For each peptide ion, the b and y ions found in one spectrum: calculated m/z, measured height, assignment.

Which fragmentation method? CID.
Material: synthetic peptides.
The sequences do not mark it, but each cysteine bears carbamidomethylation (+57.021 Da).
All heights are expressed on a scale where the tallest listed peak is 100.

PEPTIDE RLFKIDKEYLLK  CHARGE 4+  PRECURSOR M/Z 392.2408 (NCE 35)
147.113 | 4 y1
260.197 | 7 y2
270.192 | 5 b2
329.724 | 5 b5(2+)
341.202 | 8 y8(3+)
344.206 | 5 b8(3+)
373.281 | 100 y3
383.901 | 9 y9(3+)
397.245 | 1 y6(2+)
417.261 | 11 b3
436.255 | 1 b10(3+)
451.285 | 11 b7(2+)
454.758 | 13 y7(2+)
473.950 | 5 b11(3+)
511.300 | 13 y8(2+)
536.344 | 5 y4
545.356 | 8 b4
575.348 | 1 y9(2+)
597.338 | 1 b9(2+)
653.880 | 9 b10(2+)
665.387 | 3 y5

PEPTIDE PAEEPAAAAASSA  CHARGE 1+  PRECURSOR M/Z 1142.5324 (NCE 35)
427.182 | 20 b4
524.235 | 6 b5
595.272 | 12 b6
666.309 | 27 b7
716.357 | 53 y9
737.346 | 58 b8
808.384 | 64 b9
845.400 | 8 y10
879.421 | 100 b10
966.453 | 77 b11
974.443 | 3 y11
1053.485 | 67 b12

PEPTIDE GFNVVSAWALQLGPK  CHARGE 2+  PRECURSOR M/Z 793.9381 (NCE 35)
244.166 | 8 y2
301.187 | 29 y3
319.140 | 9 b3
414.271 | 27 y4
418.208 | 20 b4
517.277 | 32 b5
542.330 | 61 y5
604.309 | 12 b6
634.872 | 2 y12(2+)
655.414 | 57 y6
675.346 | 27 b7
691.893 | 3 y13(2+)
726.451 | 67 y7
765.427 | 38 y14(2+)
861.425 | 28 b8
912.530 | 97 y8
932.462 | 39 b9
983.567 | 33 y9
1045.547 | 48 b10
1070.599 | 100 y10
1169.668 | 49 y11
1173.605 | 23 b11
1268.736 | 6 y12
1286.689 | 44 b12
1343.711 | 26 b13
1440.763 | 2 b14

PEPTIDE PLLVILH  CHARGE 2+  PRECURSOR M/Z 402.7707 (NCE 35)
156.077 | 16 y1
211.144 | 45 b2
269.161 | 7 y2
324.228 | 23 b3
354.244 | 1 y6(2+)
382.245 | 11 y3
423.297 | 7 b4
481.313 | 29 y4
536.381 | 8 b5
594.397 | 100 y5
649.465 | 11 b6
707.481 | 11 y6

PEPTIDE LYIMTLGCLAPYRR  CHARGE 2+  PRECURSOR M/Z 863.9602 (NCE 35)
277.155 | 35 b2
331.220 | 15 y2
390.239 | 25 b3
468.248 | 10 y7(2+)
494.283 | 10 y3
496.758 | 20 y8(2+)
521.279 | 10 b4
553.300 | 25 y9(2+)
591.336 | 55 y4
603.824 | 95 y10(2+)
622.327 | 35 b5
662.373 | 45 y5
669.344 | 50 y11(2+)
725.887 | 75 y12(2+)
735.411 | 55 b6
775.457 | 50 y6
776.904 | 50 b13(2+)
792.432 | 45 b7
807.418 | 60 y13(2+)
935.488 | 20 y7
952.463 | 20 b8
992.509 | 40 y8
1065.547 | 10 b9
1105.594 | 20 y9
1136.584 | 20 b10
1206.641 | 10 y10
1233.637 | 10 b11
1337.682 | 15 y11
1396.700 | 5 b12
1552.802 | 100 b13

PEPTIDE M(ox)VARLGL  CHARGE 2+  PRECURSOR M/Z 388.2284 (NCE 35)
132.102 | 10 y1
189.123 | 10 y2
247.111 | 31 b2
265.176 | 1 y5(2+)
294.170 | 2 b5(2+)
302.207 | 8 y3
314.711 | 2 y6(2+)
318.148 | 6 b3
322.681 | 14 b6(2+)
458.309 | 12 y4
474.249 | 11 b4
529.346 | 100 y5
587.333 | 10 b5
628.414 | 8 y6
644.355 | 13 b6

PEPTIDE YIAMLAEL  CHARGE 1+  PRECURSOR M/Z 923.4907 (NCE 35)
348.192 | 3 b3
445.266 | 5 y4
479.232 | 7 b4
576.306 | 6 y5
592.316 | 22 b5
647.343 | 5 y6
663.353 | 50 b6
792.396 | 100 b7

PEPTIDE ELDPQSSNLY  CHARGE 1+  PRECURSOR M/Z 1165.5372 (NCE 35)
496.240 | 2 y4
583.272 | 6 y5
670.304 | 7 b6
711.331 | 1 y6
757.336 | 16 b7
808.384 | 66 y7
871.379 | 24 b8
923.411 | 17 y8
984.463 | 100 b9

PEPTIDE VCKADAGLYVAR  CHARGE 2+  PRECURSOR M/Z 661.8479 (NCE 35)
246.156 | 4 y2
260.106 | 20 b2
345.224 | 6 y3
388.201 | 10 b3
459.238 | 19 b4
508.288 | 15 y4
532.298 | 88 y10(2+)
539.273 | 2 b10(2+)
574.265 | 25 b5
574.792 | 6 b11(2+)
612.314 | 55 y11(2+)
621.372 | 5 y5
645.302 | 19 b6
678.393 | 35 y6
702.324 | 2 b7
749.430 | 48 y7
815.408 | 8 b8
864.457 | 64 y8
935.495 | 100 y9
978.471 | 5 b9
1063.589 | 46 y10
1077.540 | 6 b10
1148.577 | 5 b11

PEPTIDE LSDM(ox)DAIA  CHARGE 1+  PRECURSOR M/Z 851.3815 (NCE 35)
463.186 | 1 b4
536.238 | 2 y5
578.213 | 6 b5
649.250 | 26 b6
651.265 | 1 y6
762.334 | 100 b7

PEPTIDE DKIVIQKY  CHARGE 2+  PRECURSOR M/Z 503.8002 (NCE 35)
182.081 | 11 y1
244.129 | 30 b2
310.176 | 26 y2
357.213 | 44 b3
413.263 | 5 b7(2+)
438.235 | 28 y3
446.287 | 64 y7(2+)
456.282 | 41 b4
551.319 | 50 y4
569.366 | 25 b5
650.387 | 100 y5
697.424 | 24 b6
763.471 | 78 y6
825.519 | 19 b7

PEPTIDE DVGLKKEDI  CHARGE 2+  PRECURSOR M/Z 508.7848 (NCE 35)
215.103 | 9 b2
247.129 | 4 y2
272.124 | 8 b3
316.684 | 1 y5(2+)
373.226 | 2 y6(2+)
376.171 | 2 y3
385.208 | 9 b4
401.737 | 65 y7(2+)
443.237 | 58 b8(2+)
451.271 | 100 y8(2+)
504.266 | 1 y4
632.361 | 15 y5
641.398 | 3 b6
745.445 | 3 y6
770.441 | 5 b7
802.467 | 23 y7
885.468 | 2 b8

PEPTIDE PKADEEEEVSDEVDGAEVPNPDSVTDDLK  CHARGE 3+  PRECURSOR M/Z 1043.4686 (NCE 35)
591.298 | 3 y5
600.791 | 9 y11(2+)
650.325 | 4 y12(2+)
670.304 | 1 b6
690.367 | 1 y6
750.365 | 1 y14(2+)
777.399 | 4 y7
778.876 | 2 y15(2+)
786.831 | 10 b14(2+)
799.347 | 4 b7
815.342 | 2 b15(2+)
836.389 | 2 y16(2+)
850.860 | 5 b16(2+)
915.382 | 40 b17(2+)
928.389 | 5 b8
964.916 | 64 b18(2+)
989.479 | 14 y9
1013.442 | 2 b19(2+)
1027.458 | 8 b9
1070.464 | 5 b20(2+)
1103.521 | 2 y10
1114.490 | 2 b10
1176.504 | 3 b22(2+)
1200.574 | 100 y11
1229.517 | 3 b11
1230.051 | 1 y23(2+)
1269.554 | 4 b24(2+)
1299.643 | 13 y12
1358.559 | 2 b12
1377.591 | 2 b26(2+)
1428.685 | 7 y13
1435.104 | 5 b27(2+)
1457.628 | 2 b13
1491.647 | 3 b28(2+)
1499.722 | 2 y14
1556.744 | 3 y15
1572.655 | 3 b14
1671.771 | 2 y16
1829.756 | 1 b17
1928.824 | 5 b18